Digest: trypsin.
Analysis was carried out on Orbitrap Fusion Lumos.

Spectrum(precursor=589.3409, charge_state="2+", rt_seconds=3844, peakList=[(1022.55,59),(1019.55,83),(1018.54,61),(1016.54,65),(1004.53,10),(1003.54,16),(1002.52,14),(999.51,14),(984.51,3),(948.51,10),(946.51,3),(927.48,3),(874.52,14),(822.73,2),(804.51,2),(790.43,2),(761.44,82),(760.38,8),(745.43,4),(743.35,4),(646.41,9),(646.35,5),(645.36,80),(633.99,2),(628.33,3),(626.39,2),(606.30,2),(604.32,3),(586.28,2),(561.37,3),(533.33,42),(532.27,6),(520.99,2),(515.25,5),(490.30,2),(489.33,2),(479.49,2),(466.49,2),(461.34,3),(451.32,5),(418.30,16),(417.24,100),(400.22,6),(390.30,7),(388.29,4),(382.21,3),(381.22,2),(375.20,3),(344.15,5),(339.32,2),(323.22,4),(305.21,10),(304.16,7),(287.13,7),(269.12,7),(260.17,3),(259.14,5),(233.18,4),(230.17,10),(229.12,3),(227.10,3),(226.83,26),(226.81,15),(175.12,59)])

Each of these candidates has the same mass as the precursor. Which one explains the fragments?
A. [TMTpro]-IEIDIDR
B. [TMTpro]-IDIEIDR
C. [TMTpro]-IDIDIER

C
Matched b and y fragment ions: 3 for A, 7 for B and 11 for C.

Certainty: 99%
Fragment ions:
mz,ion
175.12,y1 +R
304.16,y2 +E
417.24,y3 +I
532.27,y4 +D
645.36,y5 +I
760.38,y6 +D
418.30,b1 +[TMTpro]-I
533.33,b2 +D
646.41,b3 +I
761.44,b4 +D
874.52,b5 +I
287.13,y2-NH3
400.22,y3-NH3
515.25,y4-NH3
628.33,y5-NH3
743.35,y6-NH3
390.30,a1
229.12,internal DI
344.15,internal DID
305.21,tag ion